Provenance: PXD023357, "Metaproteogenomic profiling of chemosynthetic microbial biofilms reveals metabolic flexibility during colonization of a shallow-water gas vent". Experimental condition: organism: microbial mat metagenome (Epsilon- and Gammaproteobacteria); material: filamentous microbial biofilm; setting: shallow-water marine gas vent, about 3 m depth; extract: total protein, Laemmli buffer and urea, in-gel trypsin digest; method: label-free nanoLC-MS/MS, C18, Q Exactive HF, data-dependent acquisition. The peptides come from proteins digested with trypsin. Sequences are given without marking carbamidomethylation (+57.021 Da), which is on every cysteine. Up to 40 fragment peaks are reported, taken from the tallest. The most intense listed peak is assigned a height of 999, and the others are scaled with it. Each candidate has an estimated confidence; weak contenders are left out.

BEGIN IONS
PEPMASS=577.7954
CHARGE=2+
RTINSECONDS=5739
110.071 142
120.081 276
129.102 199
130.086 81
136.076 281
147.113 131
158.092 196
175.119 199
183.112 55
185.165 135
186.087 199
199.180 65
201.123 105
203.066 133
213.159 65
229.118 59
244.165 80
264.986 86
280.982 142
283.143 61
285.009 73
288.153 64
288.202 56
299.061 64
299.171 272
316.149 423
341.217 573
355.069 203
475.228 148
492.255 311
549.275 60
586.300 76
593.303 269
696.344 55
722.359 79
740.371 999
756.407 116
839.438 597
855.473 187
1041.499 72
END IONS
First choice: SDIVFTPGYR
Reliability: secure
Modified residues: none
Chemical formula: C53H79N13O16
Precursor mass error: -0.5 ppm
Share of listed intensity explained: 59%
Cleavages seen: 6 of 9
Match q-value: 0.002
Measured neutral mass: 1153.576 Da
Order not shown by the fragments: S1-D2, P7-Y9
Matched peaks: imm F 120.081, imm Y 136.076, y1-NH3+ 158.092, y1+ 175.119, internal-IV-CO 185.165, internal-DI-CO 201.123, b2+ 203.066, internal-IV 213.159, internal-DI 229.118, a3+ 288.153, b3+ 316.149, y4-NH3+ 475.228, y4+ 492.255, y5+ 593.303, y6-H2O+ 722.359, y6+ 740.371, y7+ 839.438